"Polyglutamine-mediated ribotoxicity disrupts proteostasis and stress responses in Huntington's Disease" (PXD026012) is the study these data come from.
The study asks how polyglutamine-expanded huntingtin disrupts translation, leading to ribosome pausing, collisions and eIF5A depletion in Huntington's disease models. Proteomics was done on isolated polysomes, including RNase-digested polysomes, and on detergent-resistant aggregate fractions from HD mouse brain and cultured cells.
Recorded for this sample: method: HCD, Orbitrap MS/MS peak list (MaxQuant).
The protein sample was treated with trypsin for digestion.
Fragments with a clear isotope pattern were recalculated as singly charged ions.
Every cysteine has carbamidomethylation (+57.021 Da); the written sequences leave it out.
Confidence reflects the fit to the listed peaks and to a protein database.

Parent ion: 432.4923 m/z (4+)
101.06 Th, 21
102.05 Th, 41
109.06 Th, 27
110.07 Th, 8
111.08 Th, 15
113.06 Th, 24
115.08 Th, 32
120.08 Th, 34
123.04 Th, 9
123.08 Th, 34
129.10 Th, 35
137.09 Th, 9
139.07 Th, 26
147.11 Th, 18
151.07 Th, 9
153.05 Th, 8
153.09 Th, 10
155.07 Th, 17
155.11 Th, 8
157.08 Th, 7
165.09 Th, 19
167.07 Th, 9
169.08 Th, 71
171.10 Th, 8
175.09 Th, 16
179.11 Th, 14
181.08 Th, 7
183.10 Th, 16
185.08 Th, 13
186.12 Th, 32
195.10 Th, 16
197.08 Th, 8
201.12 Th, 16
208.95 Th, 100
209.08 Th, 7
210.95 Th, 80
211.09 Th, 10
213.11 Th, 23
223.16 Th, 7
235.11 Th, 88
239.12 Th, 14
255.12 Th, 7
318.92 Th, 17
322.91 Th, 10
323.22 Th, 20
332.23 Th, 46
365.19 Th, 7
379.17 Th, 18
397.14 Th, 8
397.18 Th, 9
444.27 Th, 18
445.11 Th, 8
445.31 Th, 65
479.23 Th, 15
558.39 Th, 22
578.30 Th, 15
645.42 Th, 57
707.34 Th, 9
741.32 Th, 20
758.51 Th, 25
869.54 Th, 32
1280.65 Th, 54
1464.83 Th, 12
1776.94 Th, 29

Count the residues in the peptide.
A total of 15 residues.

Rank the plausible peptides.
- DFNHINVELSLLGKK (very strong, 99%)

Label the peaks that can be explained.
a2 235.11
y4 445.31
y6 645.42
y3 332.23
immonium E 102.05
y1-H2O 129.10
immonium F 120.08
y8-H2O 869.54
y7 758.51
y5 558.39
y6(2+) 323.22
b6 741.32
y1 147.11
y8(2+) 444.27
int(NHIN) 479.23
y13 1464.83
immonium H 110.07
y4(2+) 223.16

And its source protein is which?
Large ribosomal subunit protein uL6 (RPL9, P32969, Homo sapiens), residues 37 to 51 (not unique: other genes encoding it, 2).